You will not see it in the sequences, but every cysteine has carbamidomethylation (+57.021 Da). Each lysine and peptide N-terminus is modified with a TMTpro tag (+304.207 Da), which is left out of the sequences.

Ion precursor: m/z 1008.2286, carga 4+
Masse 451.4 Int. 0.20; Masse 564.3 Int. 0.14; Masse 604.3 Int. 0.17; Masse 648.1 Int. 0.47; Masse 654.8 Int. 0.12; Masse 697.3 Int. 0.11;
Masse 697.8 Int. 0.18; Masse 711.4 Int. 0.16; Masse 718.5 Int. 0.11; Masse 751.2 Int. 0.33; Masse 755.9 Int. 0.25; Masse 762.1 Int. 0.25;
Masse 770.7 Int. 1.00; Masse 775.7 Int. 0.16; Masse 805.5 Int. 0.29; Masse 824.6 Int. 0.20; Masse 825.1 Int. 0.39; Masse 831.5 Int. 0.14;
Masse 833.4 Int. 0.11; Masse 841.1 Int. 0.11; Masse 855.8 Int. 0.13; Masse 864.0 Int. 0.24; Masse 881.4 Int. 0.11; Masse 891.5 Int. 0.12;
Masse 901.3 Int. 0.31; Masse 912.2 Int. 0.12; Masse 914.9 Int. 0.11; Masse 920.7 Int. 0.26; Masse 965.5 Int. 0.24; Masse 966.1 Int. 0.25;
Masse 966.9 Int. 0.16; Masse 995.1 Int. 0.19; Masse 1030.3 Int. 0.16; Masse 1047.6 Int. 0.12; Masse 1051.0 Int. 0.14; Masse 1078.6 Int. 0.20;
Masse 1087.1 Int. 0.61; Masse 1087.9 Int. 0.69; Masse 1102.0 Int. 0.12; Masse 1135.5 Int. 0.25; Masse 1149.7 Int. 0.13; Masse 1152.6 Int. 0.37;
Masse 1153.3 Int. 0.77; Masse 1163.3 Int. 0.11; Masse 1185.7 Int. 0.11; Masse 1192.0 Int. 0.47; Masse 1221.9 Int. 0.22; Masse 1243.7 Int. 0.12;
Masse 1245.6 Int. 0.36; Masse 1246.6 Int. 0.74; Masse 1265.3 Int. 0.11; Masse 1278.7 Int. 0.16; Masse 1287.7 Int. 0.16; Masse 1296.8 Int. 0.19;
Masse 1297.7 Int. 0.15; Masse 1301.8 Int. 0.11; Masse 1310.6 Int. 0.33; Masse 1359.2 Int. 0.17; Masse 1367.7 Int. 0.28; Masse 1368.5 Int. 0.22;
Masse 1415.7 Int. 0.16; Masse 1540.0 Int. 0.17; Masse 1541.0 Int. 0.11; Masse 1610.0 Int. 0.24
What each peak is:
ion	m/z
y9(2+)	648.1
y13(2+)	901.3
y14(2+) +E	965.5
y15(2+) +E	1030.3
y16(2+) +N	1087.1
y17(2+) +M	1152.6
y18(2+) +W	1245.6
y19(2+) +E	1310.6
y20(2+) +N(deam)	1367.7
y20(3+)	912.2
b2 +WI	604.3
b7	1149.7
b8 +F	1296.8
b14(2+)	1051.0
b8-18	1278.7
b8 M+1	1297.7
Match: WILDTDTFN(deam)EWMNEEDYEVSDDKSPVSR [75%]; WILDTDTFNEWMNEEDYEVSDDKSPVSR isolated at M+1 [5%]
Either deamidation, or the instrument picked a heavier isotope.
Precursor neutral mass: 4028.885 Da

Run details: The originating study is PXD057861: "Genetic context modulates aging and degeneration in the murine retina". The sample material stems from Mus musculus. Proteolysis: trypsin. Fragmentation: CID; instrument: Orbitrap Eclipse. Fragments were measured at unit resolution, so match them within 0.5 m/z.